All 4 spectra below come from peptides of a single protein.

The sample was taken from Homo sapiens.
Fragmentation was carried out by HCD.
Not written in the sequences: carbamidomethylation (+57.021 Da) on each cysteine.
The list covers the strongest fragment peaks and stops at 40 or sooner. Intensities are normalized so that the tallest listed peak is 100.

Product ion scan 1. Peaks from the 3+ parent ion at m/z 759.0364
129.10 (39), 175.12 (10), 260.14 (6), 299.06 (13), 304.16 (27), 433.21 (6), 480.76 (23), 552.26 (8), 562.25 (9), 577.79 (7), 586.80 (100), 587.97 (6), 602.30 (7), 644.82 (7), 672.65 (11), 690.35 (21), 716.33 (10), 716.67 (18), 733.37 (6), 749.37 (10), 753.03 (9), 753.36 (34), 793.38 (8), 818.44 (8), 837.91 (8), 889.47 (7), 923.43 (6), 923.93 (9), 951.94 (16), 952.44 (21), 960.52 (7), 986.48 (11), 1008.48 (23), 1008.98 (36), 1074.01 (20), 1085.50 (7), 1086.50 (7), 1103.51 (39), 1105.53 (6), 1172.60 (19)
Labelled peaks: y1 at 175.12, y2 at 304.16, y3 at 433.21, y4 at 562.25, y5 at 690.35, y6 at 818.44, y7 at 889.47, y8 at 960.52, y8^2 at 480.76, y10 at 1172.60, y10^2 at 586.80, y16^2 at 923.43, y17^2 at 951.94, y18^2 at 1008.48, y19^2 at 1074.01, y19^3 at 716.33, b2 at 260.14, b6 at 602.30, b10 at 1103.51, b10^2 at 552.26, b15^2 at 793.38, b18^2 at 986.48, y10-H2O^2 at 577.79, b10-H2O at 1085.50, parent-H2O^3 at 753.03, parent-NH3^3 at 753.36, y19^3 13C at 716.67, y16^2 13C at 923.93, y17^2 13C at 952.44, y18^2 13C at 1008.98, b10-H2O 13C at 1086.50
Best hit: KMLGGDEEKDPDAAKKEEER
Conf.: almost certain

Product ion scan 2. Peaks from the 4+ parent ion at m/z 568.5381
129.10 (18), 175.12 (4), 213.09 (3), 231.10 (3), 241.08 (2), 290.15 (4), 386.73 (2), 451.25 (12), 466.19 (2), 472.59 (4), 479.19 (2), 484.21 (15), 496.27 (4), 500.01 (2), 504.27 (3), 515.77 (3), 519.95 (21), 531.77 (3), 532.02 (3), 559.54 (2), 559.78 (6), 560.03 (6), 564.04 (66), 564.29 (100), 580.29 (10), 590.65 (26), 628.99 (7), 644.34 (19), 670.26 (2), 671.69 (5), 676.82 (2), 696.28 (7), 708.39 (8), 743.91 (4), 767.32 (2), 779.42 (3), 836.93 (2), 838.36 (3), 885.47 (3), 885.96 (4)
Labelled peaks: y1 at 175.12, y6^2 at 386.73, y7^2 at 451.25, y8^2 at 515.77, y9^2 at 580.29, y10^2 at 644.34, y11^2 at 708.39, y11^3 at 472.59, y12^2 at 743.91, y12^3 at 496.27, y13^2 at 779.42, y13^3 at 519.95, y15^2 at 885.47, y15^3 at 590.65, y16^3 at 628.99, y17^3 at 671.69, b2-H2O at 241.08, b4-H2O at 484.21, b6-H2O at 696.28, b7-H2O at 767.32, b8-H2O at 838.36, b12-H2O^2 at 676.82, a2 at 231.10, parent-H2O^4 at 564.04, parent-NH3^4 at 564.29, int. DP at 213.09, y15^2 13C at 885.96
Best hit: EEKDPDAAKKEEERQEALR
Conf.: almost certain

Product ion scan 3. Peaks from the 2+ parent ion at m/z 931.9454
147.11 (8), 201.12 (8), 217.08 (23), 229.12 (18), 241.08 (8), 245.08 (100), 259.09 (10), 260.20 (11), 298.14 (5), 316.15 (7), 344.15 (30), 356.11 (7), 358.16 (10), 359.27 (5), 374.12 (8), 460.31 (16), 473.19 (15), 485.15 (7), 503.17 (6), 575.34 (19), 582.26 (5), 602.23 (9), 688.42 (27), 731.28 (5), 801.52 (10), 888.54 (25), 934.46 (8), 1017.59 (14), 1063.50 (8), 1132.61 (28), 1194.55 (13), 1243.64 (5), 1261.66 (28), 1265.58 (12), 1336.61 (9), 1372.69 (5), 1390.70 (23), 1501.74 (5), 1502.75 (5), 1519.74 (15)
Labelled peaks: y1 at 147.11, y2 at 260.20, y3 at 359.27, y4 at 460.31, y5 at 575.34, y6 at 688.42, y7 at 801.52, y8 at 888.54, y9 at 1017.59, y10 at 1132.61, y11 at 1261.66, y12 at 1390.70, y13 at 1519.74, b2 at 245.08, b3 at 344.15, b4 at 473.19, b5 at 602.23, b6 at 731.28, y11-H2O at 1243.64, y12-H2O at 1372.69, y13-H2O at 1501.74, a2 at 217.08, a3 at 316.15, int. SI at 201.12, int. EV at 229.12, int. EE-H2O at 241.08, int. EE at 259.09, int. EED-H2O at 356.11, int. EVE at 358.16, int. EED at 374.12, int. EEED at 503.17, y13-H2O 13C at 1502.75
Best hit: DEVEEEDESILDTVIK
Conf.: almost certain

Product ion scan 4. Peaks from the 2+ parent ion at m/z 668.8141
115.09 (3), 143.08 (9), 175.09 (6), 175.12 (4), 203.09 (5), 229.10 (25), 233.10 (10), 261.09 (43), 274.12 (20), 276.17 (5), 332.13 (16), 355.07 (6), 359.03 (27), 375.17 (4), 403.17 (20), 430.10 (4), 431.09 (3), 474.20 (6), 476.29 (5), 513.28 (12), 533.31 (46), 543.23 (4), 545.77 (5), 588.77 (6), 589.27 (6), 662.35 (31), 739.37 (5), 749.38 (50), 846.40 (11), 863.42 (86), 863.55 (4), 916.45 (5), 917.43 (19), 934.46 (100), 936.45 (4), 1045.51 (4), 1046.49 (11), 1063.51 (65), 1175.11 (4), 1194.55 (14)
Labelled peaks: y1 at 175.12, y2 at 276.17, y4 at 476.29, y5 at 533.31, y6 at 662.35, y7 at 749.38, y8 at 863.42, y9 at 934.46, y10 at 1063.51, y11 at 1194.55, b2 at 143.08, b3 at 274.12, b4 at 403.17, b5 at 474.20, y8-NH3 at 846.40, y9-H2O at 916.45, y9-NH3 at 917.43, y11-H2O^2 at 588.77, y11-NH3^2 at 589.27, a2 at 115.09, a4 at 375.17, int. AM-CO at 175.09, int. AM at 203.09, int. ME-CO at 233.10, int. ME at 261.09, int. AME at 332.13
Best hit: AAMEANSEGSLTR
Conf.: almost certain

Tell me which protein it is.
Complexin-1 (CPLX1, O14810).

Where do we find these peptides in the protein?
KMLGGDEEKDPDAAKKEEER (18-37), EEKDPDAAKKEEERQEALR (24-42), AAMEANSEGSLTR (84-96), DEVEEEDESILDTVIK (107-122).

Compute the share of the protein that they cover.
40% coverage, from 54 of 134 residues.